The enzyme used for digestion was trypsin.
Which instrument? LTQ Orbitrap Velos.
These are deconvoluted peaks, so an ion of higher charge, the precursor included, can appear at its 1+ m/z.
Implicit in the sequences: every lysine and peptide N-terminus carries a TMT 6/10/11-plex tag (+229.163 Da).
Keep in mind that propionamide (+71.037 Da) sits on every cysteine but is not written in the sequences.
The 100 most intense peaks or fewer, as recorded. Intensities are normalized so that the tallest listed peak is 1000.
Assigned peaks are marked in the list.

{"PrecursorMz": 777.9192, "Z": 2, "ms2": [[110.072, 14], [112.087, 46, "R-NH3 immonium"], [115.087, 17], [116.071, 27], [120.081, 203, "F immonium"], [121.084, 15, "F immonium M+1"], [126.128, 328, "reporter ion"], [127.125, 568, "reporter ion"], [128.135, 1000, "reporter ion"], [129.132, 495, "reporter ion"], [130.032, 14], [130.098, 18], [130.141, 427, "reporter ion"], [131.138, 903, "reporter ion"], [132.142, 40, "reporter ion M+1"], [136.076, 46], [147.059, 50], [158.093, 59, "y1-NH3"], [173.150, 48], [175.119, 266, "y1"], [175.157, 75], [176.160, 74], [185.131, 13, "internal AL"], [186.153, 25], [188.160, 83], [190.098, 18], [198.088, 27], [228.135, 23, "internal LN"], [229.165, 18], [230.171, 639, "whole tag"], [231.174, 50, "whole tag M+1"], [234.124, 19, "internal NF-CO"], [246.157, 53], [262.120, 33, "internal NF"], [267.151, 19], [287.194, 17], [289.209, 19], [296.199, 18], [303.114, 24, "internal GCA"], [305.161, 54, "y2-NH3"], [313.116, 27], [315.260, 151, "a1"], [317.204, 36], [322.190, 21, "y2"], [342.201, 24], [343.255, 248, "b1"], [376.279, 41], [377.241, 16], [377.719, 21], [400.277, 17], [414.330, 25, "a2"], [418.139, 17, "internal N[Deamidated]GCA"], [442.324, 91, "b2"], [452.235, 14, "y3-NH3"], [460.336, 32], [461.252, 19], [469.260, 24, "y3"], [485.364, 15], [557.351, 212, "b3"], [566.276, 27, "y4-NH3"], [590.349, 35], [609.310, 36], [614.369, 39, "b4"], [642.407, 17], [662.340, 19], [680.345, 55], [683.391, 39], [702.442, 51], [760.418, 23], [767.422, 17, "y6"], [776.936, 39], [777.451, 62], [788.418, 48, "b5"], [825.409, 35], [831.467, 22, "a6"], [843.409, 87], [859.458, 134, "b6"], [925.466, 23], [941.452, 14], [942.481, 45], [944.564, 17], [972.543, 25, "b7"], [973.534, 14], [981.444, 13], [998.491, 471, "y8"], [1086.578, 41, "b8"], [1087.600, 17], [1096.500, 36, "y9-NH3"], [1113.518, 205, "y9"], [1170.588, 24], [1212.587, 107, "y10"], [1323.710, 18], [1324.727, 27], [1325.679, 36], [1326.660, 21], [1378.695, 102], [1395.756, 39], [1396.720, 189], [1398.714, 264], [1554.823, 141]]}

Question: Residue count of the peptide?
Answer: Number of residues: 11.

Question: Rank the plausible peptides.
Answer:
1. LVN[Deamidated]GCALNFFR - 99%

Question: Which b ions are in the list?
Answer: b1, b2, b3, b4, b5, b6, b7 and b8.

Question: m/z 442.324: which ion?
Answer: m/z 442.324 represents b2, namely the first 2 residues (LV), charge 1+.

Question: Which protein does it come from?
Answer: NADH dehydrogenase [ubiquinone] 1 alpha subcomplex subunit 8 (Ndufa8, Q9DCJ5), residues 62 to 72.